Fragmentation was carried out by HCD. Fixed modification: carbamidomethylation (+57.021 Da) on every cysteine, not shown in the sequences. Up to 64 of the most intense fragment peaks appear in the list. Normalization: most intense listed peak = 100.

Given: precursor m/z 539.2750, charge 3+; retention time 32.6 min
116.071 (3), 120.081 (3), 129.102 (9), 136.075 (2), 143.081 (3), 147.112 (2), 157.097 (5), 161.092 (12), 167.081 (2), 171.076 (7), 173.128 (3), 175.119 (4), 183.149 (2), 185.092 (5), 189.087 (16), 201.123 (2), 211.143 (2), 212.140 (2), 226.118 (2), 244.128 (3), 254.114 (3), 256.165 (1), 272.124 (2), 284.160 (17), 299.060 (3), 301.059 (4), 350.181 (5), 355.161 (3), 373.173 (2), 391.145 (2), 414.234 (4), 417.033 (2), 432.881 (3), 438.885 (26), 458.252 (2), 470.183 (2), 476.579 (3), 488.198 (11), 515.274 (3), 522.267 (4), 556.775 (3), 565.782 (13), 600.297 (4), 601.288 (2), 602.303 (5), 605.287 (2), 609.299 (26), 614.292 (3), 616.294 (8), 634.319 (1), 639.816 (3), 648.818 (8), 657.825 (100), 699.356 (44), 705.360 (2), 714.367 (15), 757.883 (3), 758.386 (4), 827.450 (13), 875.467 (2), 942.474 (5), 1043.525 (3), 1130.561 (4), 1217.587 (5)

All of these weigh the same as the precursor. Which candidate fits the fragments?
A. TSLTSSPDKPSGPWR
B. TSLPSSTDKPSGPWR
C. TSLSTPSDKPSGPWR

B fits best. Matches (b and y ions) = 13 for A, 19 for B and 13 for C.

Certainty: very strong, 99%
Ions assigned:
657.825 → y12 2+
699.356 → y6
438.885 → y12 3+
609.299 → y11 2+
284.160 → b3-H2O
189.087 → b2
714.367 → y13 2+
565.782 → y10 2+
827.450 → y7
161.092 → a2
488.198 → internal-PSSTD
616.294 → internal-PSSTDK
648.818 → y12-H2O 2+
171.076 → b2-H2O
185.092 → internal-PS
942.474 → y8
350.181 → y6 2+
157.097 → internal-PS-CO
1217.587 → y11
602.303 → y5
600.297 → y11-H2O 2+
1130.561 → y10
758.386 → y14 2+ M+1
522.267 → y9 2+
175.119 → y1
414.234 → y7 2+
254.114 → internal-PSS-H2O
1043.525 → y9
757.883 → y14 2+
173.128 → internal-SL-CO
556.775 → y10-H2O 2+
515.274 → y4
244.128 → internal-DK
476.579 → y13 3+
183.149 → internal-LP-CO
211.143 → internal-LP
391.145 → internal-SSTD
373.173 → internal-PSST
458.252 → y3
201.123 → internal-SL
705.360 → y13-H2O 2+
167.081 → internal-PS-H2O
272.124 → internal-PSS